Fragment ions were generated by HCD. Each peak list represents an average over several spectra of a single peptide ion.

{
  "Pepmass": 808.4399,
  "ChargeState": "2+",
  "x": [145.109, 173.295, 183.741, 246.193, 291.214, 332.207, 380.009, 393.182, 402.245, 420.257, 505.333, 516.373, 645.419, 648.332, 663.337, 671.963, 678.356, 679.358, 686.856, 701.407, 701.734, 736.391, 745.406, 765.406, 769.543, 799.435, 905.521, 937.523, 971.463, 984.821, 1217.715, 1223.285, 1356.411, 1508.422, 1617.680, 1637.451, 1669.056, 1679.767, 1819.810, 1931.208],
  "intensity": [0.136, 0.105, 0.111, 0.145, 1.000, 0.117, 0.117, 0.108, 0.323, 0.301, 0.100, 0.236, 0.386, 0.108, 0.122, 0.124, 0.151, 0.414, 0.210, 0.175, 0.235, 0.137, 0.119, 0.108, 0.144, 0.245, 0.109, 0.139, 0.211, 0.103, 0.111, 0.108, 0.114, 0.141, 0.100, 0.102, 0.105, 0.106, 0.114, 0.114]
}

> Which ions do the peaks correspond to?
145.109 whole tag
291.214 y1
402.245 y2-H2O
420.257 y2
516.373 b2
645.419 b3
663.337 b8++
679.358 y4
686.856 y8++
799.435 precursor-H2O++
937.523 b5
971.463 y6

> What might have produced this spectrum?
1. [+144.1021]-VK[+144.1021]EYEC[+57.0215]VEK[+144.1021] 99%

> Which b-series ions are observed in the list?
b2, b3, b5 and b8.

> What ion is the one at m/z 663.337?
You are looking at b8++ at m/z 663.337, which corresponds to the first 8 residues (VKEYECVE), charge 2+.

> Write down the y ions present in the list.
y1, y2, y4, y6 and y8.